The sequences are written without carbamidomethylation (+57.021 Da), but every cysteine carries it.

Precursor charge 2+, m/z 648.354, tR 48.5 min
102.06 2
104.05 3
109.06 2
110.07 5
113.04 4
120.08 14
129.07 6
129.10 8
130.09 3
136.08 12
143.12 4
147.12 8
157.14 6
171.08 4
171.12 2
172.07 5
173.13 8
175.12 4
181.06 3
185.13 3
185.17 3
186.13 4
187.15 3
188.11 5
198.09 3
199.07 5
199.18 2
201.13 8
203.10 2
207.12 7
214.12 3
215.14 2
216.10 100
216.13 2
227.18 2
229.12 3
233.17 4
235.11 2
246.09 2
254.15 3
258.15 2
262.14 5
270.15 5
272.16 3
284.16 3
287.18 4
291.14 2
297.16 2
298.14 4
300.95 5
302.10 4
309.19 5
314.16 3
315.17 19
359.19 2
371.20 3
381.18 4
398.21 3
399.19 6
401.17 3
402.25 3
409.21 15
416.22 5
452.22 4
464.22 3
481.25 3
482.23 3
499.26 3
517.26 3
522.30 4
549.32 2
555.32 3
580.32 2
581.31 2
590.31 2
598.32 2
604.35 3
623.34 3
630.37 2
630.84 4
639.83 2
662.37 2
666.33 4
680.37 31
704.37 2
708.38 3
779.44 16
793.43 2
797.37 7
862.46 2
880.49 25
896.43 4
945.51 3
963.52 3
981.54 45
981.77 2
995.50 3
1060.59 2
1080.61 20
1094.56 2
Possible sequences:
1. TNVTTVGTIFDK, very high
Mods: none; Elemental formula: C57H94N14O20; Theoretical neutral mass: 1294.6769 Da; Matched intensity: 66%; Bonds covered: 10 of 11; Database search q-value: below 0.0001; Protein: Iron ABC transporter substrate-binding protein (CKN69_11955, A0A7Z8CYP6); Position in protein: 155-166; Neutral mass: 1294.693 Da; Order taken from the database: T1-N2
Assignments:
120.08,imm(F)
129.10,y1-18
130.09,y1-17
147.12,y1
173.13,internal-VT-28
186.13,internal-NV-28
187.15,internal-TI-28
188.11,a2
198.09,b2-18
199.07,b2-17
201.13,internal-VT
203.10,internal-TT
214.12,internal-NV
215.14,internal-TI
216.10,b2
254.15,internal-GTI-18
258.15,internal-TVG
262.14,y2
272.16,internal-GTI
287.18,a3
297.16,b3-18
298.14,b3-17
315.17,b3
359.19,internal-TTVG
398.21,b4-18
399.19,b4-17
409.21,y3
416.22,b4
499.26,b5-18
522.30,y4
598.32,b6-18
623.34,y5
680.37,y6
779.44,y7
880.49,y8
963.52,y9-18
981.54,y9
1080.61,y10

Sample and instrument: Enzyme used for proteolysis: trypsin. Spectra were recorded on Q Exactive HF-X using HCD fragmentation.